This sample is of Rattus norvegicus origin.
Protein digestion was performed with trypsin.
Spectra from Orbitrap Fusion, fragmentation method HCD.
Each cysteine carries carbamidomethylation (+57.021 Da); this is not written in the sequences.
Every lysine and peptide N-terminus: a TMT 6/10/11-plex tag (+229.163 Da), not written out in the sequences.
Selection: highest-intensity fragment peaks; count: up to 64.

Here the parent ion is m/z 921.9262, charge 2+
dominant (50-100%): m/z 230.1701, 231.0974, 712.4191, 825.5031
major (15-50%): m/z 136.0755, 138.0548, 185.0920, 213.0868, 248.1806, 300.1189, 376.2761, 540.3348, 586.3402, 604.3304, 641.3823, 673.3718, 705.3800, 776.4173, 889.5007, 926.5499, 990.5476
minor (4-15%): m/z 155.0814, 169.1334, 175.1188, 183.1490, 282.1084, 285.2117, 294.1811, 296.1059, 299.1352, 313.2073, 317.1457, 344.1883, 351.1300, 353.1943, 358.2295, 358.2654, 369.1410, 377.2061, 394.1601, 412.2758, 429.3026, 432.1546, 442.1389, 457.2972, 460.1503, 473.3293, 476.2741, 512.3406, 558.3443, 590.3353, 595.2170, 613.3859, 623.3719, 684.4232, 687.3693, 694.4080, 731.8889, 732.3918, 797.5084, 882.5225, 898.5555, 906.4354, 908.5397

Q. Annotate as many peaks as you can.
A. 231.0974 y(2) | 394.1601 y(3) | 377.2061 b(1) | 476.2741 b(2) | 604.3304 b(3) | 705.3800 b(4) | 776.4173 b(5) | 889.5007 b(6) | 990.5476 b(7) | 213.0868 y(2)-18 | 412.2758 b(2)-64 | 540.3348 b(3)-64 | 641.3823 b(4)-64 | 687.3693 b(4)-18 | 712.4191 b(5)-64 | 825.5031 b(6)-64 | 926.5499 b(7)-64 | 282.1084 internal PDS-18 | 300.1189 internal PDS | 460.1503 internal PDSC | 136.0755 imm. Y | 230.1701 intact tag

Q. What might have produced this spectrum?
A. M[+15.9949]VQTALTPDSCYPD
Match confidence: very high, 99%

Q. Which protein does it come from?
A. Joining chain of multimeric IgA and IgM (Jchain, G3V6G1), residues 146 to 159.

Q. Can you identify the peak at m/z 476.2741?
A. m/z 476.2741 represents b(2), namely the first 2 residues (MV), charge 1+.

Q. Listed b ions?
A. b1, b2, b3, b4, b5, b6 and b7.